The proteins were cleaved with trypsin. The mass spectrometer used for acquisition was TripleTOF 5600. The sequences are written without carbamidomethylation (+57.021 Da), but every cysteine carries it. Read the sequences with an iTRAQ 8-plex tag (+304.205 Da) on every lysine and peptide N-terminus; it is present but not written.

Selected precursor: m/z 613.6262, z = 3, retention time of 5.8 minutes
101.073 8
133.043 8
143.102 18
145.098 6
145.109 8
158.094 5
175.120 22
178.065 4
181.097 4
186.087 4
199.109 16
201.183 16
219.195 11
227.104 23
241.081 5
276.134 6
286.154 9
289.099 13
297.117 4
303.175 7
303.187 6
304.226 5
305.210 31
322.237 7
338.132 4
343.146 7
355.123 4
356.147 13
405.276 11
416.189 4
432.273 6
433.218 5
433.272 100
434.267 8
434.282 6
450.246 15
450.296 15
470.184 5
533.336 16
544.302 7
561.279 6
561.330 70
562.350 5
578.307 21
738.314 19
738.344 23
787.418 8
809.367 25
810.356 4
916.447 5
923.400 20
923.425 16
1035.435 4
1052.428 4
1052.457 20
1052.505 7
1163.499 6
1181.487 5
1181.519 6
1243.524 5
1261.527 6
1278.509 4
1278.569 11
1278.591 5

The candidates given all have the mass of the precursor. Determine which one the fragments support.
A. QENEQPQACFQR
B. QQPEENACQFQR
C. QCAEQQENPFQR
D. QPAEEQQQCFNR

Candidate B, QQPEENACQFQR. Matched ions (b and y): 5 for A, 13 for B, 4 for C and 2 for D.

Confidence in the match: 99%
Ions assigned: 133.043 -> immonium C(cam) | 158.094 -> y1-NH3 | 175.120 -> y1 | 186.087 -> int. NA | 199.109 -> int. PE-CO | 227.104 -> int. PE | 276.134 -> int. QF | 286.154 -> y2-NH3 | 289.099 -> int. CQ | 303.175 -> y2 | 305.210 -> whole tag | 356.147 -> int. PEE | 405.276 -> a1 | 433.218 -> y3-NH3 | 433.272 -> b1 | 450.246 -> y3 | 533.336 -> a2 | 544.302 -> b2-NH3 | 561.279 -> y4-NH3 | 561.330 -> b2 | 578.307 -> y4 | 738.344 -> y5 | 787.418 -> b4 | 809.367 -> y6 | 923.425 -> y7 | 1035.435 -> y8-NH3 | 1052.457 -> y8 | 1163.499 -> y9-H2O | 1181.487 -> y9 | 1261.527 -> y10-NH3 | 1278.569 -> y10